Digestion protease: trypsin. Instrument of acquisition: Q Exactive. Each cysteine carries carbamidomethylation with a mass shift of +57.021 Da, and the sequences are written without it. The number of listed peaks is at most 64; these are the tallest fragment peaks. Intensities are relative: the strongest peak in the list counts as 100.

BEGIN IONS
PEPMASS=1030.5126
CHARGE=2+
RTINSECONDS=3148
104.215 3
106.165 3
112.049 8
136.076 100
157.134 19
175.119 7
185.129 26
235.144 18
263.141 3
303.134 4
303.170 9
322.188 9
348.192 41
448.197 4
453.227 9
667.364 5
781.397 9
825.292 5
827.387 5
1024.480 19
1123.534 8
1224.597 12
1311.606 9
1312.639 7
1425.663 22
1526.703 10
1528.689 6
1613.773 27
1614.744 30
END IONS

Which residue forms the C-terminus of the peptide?
Arginine, i.e. R.

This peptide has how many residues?
Its length is 18 residues.

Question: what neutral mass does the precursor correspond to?
By the relation M = (m/z − 1.00728) × 2, M is 2059.011 Da.

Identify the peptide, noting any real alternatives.
AIYVSTNSTVNENTLMFR
Reliability: very strong, 99%

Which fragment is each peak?
136.08: Imm-Y
157.13: a2
175.12: y1
185.13: b2
322.19: y2
348.19: b3
453.23: y3
667.36: y5
781.40: y6
1024.48: y8
1123.53: y9
1224.60: y10
1425.66: y12
1526.70: y13
1613.77: y14